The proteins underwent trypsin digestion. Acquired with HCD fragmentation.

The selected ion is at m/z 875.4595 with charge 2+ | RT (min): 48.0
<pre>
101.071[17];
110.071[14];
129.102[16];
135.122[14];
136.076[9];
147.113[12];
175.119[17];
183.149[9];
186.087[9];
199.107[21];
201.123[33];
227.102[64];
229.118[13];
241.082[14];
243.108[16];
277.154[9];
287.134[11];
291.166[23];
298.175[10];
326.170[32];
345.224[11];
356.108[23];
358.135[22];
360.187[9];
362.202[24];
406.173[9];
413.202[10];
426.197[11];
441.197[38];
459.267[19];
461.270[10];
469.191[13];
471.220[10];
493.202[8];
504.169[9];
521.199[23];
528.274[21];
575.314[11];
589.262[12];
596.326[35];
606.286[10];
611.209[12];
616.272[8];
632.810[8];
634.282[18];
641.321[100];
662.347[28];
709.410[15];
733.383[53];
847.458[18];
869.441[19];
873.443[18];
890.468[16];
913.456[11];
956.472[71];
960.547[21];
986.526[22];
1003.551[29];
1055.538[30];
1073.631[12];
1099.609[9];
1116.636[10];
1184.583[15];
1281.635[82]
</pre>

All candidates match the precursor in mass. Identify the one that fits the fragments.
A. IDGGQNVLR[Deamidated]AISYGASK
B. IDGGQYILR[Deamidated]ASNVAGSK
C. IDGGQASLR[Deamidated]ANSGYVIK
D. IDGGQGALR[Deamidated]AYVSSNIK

Which one? B, IDGGQYILR[Deamidated]ASNVAGSK.

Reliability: very likely
Fragment matches:
101.071 → Imm-Q
129.102 → y1-H2O
136.076 → Imm-Y
147.113 → y1
201.123 → a2
229.118 → b2
243.108 → int GGQ
291.166 → y3
358.135 → int DGGQ
362.202 → y4
406.173 → int GGQY
461.270 → y5
471.220 → b5
575.314 → y6
606.286 → a6
616.272 → b6-H2O
634.282 → b6
662.347 → y7
733.383 → y8
873.443 → y9-NH3
890.468 → y9
986.526 → y10-NH3
1003.551 → y10
1099.609 → y11-NH3
1116.636 → y11